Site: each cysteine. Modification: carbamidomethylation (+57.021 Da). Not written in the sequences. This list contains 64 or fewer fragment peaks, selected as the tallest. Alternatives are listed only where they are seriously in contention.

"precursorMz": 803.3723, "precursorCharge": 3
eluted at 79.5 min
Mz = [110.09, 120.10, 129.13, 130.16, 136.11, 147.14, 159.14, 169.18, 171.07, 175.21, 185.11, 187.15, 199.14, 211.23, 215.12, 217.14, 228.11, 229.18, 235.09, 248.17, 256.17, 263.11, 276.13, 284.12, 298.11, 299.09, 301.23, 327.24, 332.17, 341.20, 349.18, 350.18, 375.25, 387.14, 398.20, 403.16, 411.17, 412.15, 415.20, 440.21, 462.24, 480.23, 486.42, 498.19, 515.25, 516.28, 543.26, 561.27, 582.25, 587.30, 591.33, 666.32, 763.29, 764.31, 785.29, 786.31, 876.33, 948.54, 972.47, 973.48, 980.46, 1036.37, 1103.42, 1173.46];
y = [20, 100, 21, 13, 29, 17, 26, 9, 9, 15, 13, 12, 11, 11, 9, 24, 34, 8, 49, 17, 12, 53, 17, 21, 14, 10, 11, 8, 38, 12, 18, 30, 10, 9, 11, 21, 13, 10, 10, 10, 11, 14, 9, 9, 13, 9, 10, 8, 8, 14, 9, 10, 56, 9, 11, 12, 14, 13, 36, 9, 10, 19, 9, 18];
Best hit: FDSVSM[Oxidation]YYLLHCLPGEMTTK
Est. probability: 0.99
Modifications: oxidation on M6
Chemical formula: C107H162N24O33S3
Calculated mass: 2407.0898 Da
Precursor mass error: +2.2 ppm
Bonds covered: 12 of 19
Neutral mass: 2407.095 Da
Fragment assignments: y1 147.14; y2 248.17; y3 349.18; y3^2 175.21; y4 480.23; y6 666.32; y7 763.29; y8 876.33; y9 1036.37; y10 1173.46; y10^2 587.30; y16^2 980.46; b2 263.11; b3 350.18; y1-H2O 129.13; y4-H2O 462.24; a2 235.09; y3-NH3 or b3-H2O 332.17; imm(H) 110.09; imm(F) 120.10; imm(Y) 136.11; y7 M+1 764.31

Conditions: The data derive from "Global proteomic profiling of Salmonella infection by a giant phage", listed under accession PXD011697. This sample is of Salmonella phage SPN3US origin. Sample details: material: cells; medium: M9CA medium with glucose. Enzymatic digestion was performed using trypsin. Note that the instrument was Orbitrap Fusion Lumos. The fragment scans are low resolution (about ±0.5 m/z).